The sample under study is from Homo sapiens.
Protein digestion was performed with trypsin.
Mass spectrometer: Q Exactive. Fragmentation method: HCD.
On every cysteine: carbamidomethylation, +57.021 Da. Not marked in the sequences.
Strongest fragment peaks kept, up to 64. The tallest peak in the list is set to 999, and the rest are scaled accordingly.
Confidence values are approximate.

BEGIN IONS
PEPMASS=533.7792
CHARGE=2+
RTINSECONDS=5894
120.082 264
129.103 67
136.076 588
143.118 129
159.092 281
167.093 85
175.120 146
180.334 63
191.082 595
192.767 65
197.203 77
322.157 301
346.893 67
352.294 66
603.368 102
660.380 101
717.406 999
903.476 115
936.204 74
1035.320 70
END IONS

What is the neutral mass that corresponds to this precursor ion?
1065.544 Da, obtained as 2 × (m/z − 1.00728).

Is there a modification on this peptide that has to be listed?
Nope.

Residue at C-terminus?
The residue is arginine (R).

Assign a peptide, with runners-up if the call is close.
{"YWGGPAFLR": "very strong, 99%"}

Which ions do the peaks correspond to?
120.082  Imm-F
136.076  Imm-Y
159.092  Imm-W
175.120  y1
322.157  a2
603.368  y5
660.380  y6
717.406  y7
903.476  y8

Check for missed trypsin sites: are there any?
None present.

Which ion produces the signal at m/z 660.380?
Peak at m/z 660.380, assigned y6: the last 6 residues (GPAFLR), charge 1+.

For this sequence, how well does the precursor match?
The mass error is +4.0 ppm, as the calculated m/z is 533.7771.

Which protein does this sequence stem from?
Sulfide:quinone oxidoreductase, mitochondrial (SQOR, Q9Y6N5), residues 434 to 442.